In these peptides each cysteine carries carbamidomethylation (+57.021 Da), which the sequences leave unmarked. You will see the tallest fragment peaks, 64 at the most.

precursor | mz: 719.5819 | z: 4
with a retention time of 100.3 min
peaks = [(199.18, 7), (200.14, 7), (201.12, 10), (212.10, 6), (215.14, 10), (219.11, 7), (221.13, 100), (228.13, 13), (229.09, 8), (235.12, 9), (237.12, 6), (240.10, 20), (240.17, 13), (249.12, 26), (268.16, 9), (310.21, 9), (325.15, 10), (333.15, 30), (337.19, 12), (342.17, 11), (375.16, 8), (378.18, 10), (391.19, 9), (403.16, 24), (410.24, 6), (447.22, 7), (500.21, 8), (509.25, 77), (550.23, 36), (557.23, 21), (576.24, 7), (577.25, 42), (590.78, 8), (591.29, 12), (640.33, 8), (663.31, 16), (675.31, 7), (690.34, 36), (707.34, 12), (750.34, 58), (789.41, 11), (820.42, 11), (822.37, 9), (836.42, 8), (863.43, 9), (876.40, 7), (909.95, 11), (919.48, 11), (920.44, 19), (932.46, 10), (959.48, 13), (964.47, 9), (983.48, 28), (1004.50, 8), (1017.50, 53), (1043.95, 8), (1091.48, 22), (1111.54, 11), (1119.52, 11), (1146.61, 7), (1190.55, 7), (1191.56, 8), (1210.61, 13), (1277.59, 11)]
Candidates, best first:
  TFFANLPHASGASHCSADSQVIGESER 90%
Modified residues: only the fixed ones; Precursor mass error: -0.2 ppm; Matched intensity: 33%; Backbone bonds with an ion: 10 of 26; Protein: Exocyst complex component Sec8 (EXOC4, A0A671Z1S1); Residues: 732-758; Protein's organism: Sparus aurata; Residues whose order the peaks leave open: T1-F2, F3-L6, P7-C15, S19-Q20, G23-E24, S25-R27
Assignments: 391.19 y3, 577.25 y5, 690.34 y6, 789.41 y7, 1004.50 y9, 1119.52 y10, 1190.55 y11, 1277.59 y12, 1091.48 y21++, 876.40 y25+++, 249.12 b2, 1043.95 b20++, 378.18 b3-H2O, 221.13 a2, 333.15 int. FAN, 1191.56 y11 M+1

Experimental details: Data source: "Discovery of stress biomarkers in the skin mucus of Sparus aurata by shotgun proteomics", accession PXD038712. The specimen is from Sparus aurata. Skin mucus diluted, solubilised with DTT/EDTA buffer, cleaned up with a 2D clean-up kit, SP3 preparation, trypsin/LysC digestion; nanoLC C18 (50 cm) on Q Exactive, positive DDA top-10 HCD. The sample: material: skin mucus; treatment: repeated net-handling. Peptides were produced with trypsin as the protease. Instrument of acquisition: Q Exactive.